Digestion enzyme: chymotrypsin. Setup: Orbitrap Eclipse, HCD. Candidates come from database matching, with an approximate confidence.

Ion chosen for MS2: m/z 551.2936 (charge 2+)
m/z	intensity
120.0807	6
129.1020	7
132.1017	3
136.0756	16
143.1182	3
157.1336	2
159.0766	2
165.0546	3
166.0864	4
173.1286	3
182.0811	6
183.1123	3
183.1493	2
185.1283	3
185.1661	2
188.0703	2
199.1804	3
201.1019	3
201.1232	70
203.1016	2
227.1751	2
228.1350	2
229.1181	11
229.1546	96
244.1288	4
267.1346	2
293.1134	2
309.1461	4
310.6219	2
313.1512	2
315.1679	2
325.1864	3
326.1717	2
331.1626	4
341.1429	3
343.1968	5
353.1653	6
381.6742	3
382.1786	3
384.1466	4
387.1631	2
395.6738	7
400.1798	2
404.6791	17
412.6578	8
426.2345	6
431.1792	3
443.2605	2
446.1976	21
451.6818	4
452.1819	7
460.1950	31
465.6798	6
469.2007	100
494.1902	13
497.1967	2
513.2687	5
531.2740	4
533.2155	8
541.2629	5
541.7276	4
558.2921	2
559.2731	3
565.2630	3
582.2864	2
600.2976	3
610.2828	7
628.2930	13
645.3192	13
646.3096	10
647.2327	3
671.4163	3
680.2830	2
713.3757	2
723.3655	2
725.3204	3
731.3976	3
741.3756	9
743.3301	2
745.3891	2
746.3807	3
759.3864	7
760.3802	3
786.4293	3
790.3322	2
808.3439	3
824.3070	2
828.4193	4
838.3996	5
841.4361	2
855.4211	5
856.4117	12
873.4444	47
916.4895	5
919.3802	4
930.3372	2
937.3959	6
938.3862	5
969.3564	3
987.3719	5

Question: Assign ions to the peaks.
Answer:
132.1017	y1
201.1232	a2
229.1181	b2
229.1546	y2
313.1512	int. SDK-H2O
315.1679	int. SIN
325.1864	y3-H2O
326.1717	y3-NH3
331.1626	int. SDK
343.1968	y3
431.1792	b4
443.2605	int. KSIN
531.2740	a5
541.2629	b5-H2O
559.2731	b5
628.2930	b6-H2O
646.3096	b6
671.4163	y6
731.3976	a7
741.3756	b7-H2O
759.3864	b7
786.4293	y7
855.4211	b8-H2O
856.4117	b8-NH3

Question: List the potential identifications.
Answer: DLSDKSINPL, probability 99%

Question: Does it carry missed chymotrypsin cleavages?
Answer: 1 altogether: after L2.